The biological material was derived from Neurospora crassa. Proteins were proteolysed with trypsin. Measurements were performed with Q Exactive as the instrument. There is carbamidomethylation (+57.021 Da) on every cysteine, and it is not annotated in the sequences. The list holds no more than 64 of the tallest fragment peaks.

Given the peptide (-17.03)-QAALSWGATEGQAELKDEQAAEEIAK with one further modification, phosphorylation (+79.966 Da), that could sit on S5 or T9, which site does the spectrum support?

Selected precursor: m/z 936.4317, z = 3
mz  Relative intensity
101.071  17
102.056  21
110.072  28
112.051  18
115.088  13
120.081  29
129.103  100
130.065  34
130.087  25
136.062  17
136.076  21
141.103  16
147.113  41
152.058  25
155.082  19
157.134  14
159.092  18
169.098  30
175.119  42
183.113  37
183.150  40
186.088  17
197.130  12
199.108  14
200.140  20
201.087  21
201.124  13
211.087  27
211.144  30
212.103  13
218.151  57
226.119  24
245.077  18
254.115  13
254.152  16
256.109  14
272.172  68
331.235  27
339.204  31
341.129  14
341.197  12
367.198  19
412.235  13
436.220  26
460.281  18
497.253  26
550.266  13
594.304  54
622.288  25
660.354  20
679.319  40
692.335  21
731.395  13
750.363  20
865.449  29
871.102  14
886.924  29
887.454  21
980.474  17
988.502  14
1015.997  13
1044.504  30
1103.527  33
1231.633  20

The ion evidence from y18^2 at 980.474, y19^2 at 1015.997 and y20^2 at 1044.504 matches a modified S5 and not a modification on T9. Modification site S5, peptide (-17.03)-QAALS(+79.97)WGATEGQAELKDEQAAEEIAK.

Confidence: firm, 99%
Assignments: 101.07 (imm Q), 102.06 (imm E), 129.10 (y1-H2O), 130.09 (y1-NH3), 147.11 (y1), 155.08 (a2), 159.09 (imm W), 200.14 (y2-H2O), 201.12 (y2-NH3), 218.15 (y2), 226.12 (a3), 254.12 (b3), 331.24 (y3), 339.20 (a4), 367.20 (b4), 436.22 (b5-H3PO4), 460.28 (y4), 622.29 (b6-H3PO4), 660.35 (y6), 679.32 (b7-H3PO4), 731.40 (y7), 750.36 (b8-H3PO4), 865.45 (y16^2), 980.47 (y18^2), 988.50 (y9), 1016.00 (y19^2), 1044.50 (y20^2), 1103.53 (y10), 1231.63 (y11)